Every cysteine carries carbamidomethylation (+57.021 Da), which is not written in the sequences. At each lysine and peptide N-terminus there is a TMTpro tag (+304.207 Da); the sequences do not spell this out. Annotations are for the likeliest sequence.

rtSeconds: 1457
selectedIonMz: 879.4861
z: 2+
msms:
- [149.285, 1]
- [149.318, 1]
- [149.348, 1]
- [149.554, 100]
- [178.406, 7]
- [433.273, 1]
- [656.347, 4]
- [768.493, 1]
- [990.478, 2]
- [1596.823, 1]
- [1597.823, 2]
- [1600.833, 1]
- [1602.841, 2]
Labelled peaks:
b1	433.273
y4	768.493
b6	990.478
Proposed peptide: QGQEQDGIFK
Estimated confidence: tentative, 60%
Also possible: none in contention

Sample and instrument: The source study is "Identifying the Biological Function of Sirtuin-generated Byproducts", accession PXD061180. Sample source (organism): Homo sapiens. Experimental condition: strain: HCT116; material: cell lysate; extract: soluble fraction after 48-58 °C heat gradient; multiplexed treatments: water control, O-acetyl-ADP-ribose, ADP-ribose, nicotinamide, NAD, AMP (1 mM each). The protease here was trypsin. Instrument: Orbitrap Fusion Lumos, HCD.